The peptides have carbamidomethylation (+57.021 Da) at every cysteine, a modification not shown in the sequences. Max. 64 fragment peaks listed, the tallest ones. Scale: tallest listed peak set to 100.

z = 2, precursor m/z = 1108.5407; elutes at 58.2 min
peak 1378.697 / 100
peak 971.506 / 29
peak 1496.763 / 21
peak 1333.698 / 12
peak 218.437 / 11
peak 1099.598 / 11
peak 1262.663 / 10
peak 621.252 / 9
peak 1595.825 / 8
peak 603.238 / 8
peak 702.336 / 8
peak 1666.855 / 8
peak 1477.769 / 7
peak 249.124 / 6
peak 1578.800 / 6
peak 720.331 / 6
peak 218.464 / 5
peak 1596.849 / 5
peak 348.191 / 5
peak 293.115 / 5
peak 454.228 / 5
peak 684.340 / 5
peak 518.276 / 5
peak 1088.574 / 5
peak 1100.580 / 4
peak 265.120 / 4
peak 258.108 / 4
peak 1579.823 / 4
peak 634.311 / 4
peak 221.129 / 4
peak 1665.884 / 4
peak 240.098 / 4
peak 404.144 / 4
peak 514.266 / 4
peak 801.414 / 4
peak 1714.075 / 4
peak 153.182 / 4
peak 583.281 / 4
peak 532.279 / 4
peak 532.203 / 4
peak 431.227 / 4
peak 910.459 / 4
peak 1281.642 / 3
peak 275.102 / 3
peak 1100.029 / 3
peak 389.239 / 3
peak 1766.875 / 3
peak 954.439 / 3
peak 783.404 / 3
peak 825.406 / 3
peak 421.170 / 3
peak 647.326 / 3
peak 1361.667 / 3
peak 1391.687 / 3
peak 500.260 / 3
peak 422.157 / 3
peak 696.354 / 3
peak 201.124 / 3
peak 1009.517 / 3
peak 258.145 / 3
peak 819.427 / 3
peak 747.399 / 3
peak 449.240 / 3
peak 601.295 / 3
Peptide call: EYEQAVYAYKPNIEELEK
How sure: 99%
Also possible: n/a
PTMs: none
Formula: C101H150N22O34
Calculated monoisotopic mass: 2215.0685 Da
Precursor mass error: -0.7 ppm
Matched intensity: 40%
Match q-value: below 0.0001
Source protein: Alpha-actinin, sarcomeric (Actn, P18091)
Neutral mass: 2215.067 Da
Stretches of unproven order: E1-Y2, P11-I13, L16-K18
Marked peaks:
258.145 → y2-H2O
265.120 → a2
275.102 → b2-H2O
293.115 → b2
389.239 → y3
404.144 → b3-H2O
421.170 → YEQ internal
422.157 → b3
454.228 → PNIE internal
518.276 → y4
532.203 → b4-H2O
603.238 → b5-H2O
621.252 → b5
647.326 → y5
696.354 → PNIEEL internal
971.506 → y8
1099.598 → y9
1100.029 → precursor-NH3^2+
1262.663 → y10
1333.698 → y11
1496.763 → y12
1578.800 → y13-NH3
1595.825 → y13
1666.855 → y14
Probable second peptide in the scan: TFVTTSTVPGSQVYIQETTR/2 at m/z 1108.07, with b2 249.124, b3 348.191, b4 449.240, y5 634.311, y6 747.399, y7 910.459, y11 1281.642, y12 1378.697, y13 1477.769

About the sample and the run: Sampled organism(s): Drosophila melanogaster. The sample: material: flight muscle. The digest was prepared with trypsin. Mass spectrometer: Q Exactive HF. Fragmentation method: HCD.